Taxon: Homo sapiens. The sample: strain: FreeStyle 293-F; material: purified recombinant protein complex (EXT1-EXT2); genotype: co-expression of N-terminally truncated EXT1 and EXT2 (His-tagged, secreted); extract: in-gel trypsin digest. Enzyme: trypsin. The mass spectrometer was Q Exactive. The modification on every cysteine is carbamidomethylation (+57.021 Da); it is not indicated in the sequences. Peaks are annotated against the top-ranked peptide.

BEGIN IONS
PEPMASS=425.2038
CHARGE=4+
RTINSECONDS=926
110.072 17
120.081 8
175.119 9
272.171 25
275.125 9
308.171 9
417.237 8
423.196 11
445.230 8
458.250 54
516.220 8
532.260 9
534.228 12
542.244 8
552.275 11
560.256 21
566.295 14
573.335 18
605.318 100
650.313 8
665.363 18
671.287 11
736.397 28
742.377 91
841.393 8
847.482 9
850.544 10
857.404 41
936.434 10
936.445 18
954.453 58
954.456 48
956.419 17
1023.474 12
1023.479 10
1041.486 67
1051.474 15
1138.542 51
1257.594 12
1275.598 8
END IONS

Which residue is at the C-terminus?
Arginine (R)

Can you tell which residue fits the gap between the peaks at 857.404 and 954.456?
Measured gap 97.052 versus residue mass 97.053: a match to proline (P).

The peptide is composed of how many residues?
The peptide is 14 residues long.

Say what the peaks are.
ion	m/z
y1	175.119
y2	272.171
y3	458.250
y4	605.318
y5	742.377
y6	857.404
y7	954.456
y8	1041.486
y9	1138.542
y10	1275.598
b4	423.196
b5	560.256
b8	841.393
b9	956.419
y7-H2O	936.445
y8-H2O	1023.479
y10-H2O	1257.594
b5-H2O	542.244
a5	532.260
int(HH)	275.125
int(GLH)	308.171
int(GLHH)	445.230
int(PSPDH)	534.228
imm(H)	110.072
imm(F)	120.081

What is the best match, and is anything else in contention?
N[Deamidated]GLHHPSPDHFWPR
Confidence: 85%

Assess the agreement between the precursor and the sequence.
The mass error is +0.1 ppm, as the calculated m/z is 425.2037.